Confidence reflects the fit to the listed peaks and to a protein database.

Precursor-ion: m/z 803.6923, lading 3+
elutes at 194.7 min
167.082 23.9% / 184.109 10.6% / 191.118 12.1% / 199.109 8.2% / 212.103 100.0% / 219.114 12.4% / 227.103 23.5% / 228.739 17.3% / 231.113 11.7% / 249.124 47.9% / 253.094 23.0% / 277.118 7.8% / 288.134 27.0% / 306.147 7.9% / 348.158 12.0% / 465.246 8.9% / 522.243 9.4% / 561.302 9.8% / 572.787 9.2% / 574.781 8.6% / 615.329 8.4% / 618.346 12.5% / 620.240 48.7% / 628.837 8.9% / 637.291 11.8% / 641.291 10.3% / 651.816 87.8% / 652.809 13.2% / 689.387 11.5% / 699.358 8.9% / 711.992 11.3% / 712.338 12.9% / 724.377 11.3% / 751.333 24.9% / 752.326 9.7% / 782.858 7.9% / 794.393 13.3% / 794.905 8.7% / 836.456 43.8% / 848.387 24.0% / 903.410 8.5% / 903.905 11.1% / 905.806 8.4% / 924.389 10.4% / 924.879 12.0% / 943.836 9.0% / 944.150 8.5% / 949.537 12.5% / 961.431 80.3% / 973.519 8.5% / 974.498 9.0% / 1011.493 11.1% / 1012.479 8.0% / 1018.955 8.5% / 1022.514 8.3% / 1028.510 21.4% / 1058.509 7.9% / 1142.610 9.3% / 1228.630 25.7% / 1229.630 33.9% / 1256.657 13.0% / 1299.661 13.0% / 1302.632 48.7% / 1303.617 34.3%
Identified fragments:
465.246  y4
637.291  y6 +GN(+0.98)
751.333  y7 +N
1011.493  y9 +FL
574.781  y10 2+ +H
1302.632  y12 +PG
651.816  y12 2+
782.858  y14 2+ +FD
848.387  y15 2+ +M
961.431  y17 2+ +PE
277.118  b2 +EF
903.905  y16-H2O 2+
249.124  a2
620.240  PEMFD internal
Rank 1: EFPNPEMFDPGHFLNGN(+0.98)GNFK
Match confidence: 0.90
Alternatives: EFPNPEMFDPGHFLN(+0.98)GNGNFK - 0.05
Too few site-determining ions to place the modification firmly.
Modifications: deamidation on N17; Elemental formula: C110H149N27O33S; Calculated mass: 2408.0532 Da; Error: +0.8 ppm; Bond coverage: 10 of 20; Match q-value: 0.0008; From protein: Cytochrome P450 2C29 (Cyp2c29, Q64458); Location: 400-420; Protein's organism: Mus musculus

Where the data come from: Sample from Mus musculus. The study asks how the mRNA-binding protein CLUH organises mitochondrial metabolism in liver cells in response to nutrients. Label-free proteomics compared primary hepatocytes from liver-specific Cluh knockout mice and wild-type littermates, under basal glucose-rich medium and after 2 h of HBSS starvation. Sample details: material: primary hepatocytes; genotype: liver-specific Cluh knockout. Enzyme: trypsin. MS2 spectra: HCD, acquired on Q Exactive.